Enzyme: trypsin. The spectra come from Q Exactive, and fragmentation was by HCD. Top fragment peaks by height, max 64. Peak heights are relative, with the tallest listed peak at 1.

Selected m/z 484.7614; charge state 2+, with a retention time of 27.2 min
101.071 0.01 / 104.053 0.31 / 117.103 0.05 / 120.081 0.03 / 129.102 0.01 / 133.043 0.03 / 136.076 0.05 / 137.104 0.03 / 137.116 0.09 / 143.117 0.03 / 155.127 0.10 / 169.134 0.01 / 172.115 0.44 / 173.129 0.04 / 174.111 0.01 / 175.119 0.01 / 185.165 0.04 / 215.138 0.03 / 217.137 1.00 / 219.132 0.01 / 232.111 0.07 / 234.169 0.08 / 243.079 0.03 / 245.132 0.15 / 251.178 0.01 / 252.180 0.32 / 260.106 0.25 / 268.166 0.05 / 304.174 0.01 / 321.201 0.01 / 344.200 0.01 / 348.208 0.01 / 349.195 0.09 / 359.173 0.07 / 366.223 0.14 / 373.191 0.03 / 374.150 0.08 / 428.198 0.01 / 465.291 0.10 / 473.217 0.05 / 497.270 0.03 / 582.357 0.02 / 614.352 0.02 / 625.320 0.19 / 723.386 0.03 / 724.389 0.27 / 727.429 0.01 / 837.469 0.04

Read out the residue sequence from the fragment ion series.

The 2+ precursor ion, m/z 484.7614, has neutral mass 967.508 Da.

From a start of water plus a proton (19.018), the y ions read from the C-terminal end:
y1 155.127: +136.109 = K(+8.01)
y2 252.180: +97.053 = P
y3 366.223: +114.043 = N
y4 465.291: +99.068 = V
y5 625.320: +160.029 = C(+57.02)
y6 724.389: +99.069 = V
y7 837.469: +113.080 = L/I
Gap between the last y ion and the whole peptide (MH+): 131.05 = M

b-ion ladder, read starting at the N-terminus, from a single proton (1.007):
b2 245.132: +244.125 = a gap that could be F + P, or L/I + M
b3 344.200: +99.068 = V

The matched peptide reads MIVC[+57.0215]VNPK[+8.0142] and has a calculated mass of 967.507 Da. These steps cannot tell L from I.

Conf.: 0.99
Marked peaks:
- 217.14: a2
- 252.18: y2
- 104.05: imm(M)
- 724.39: y6
- 260.11: VC[+57.0215] internal
- 625.32: y5
- 245.13: b2
- 366.22: y3
- 465.29: y4
- 155.13: y1
- 349.20: y3-NH3
- 137.12: y1-H2O
- 374.15: C[+57.0215]VN internal
- 234.17: y2-H2O
- 232.11: VC[+57.0215]-CO internal
- 359.17: VC[+57.0215]V internal
- 473.22: VC[+57.0215]VN internal
- 837.47: y7
- 133.04: imm(C(cam))
- 373.19: IVC[+57.0215] internal
- 344.20: b3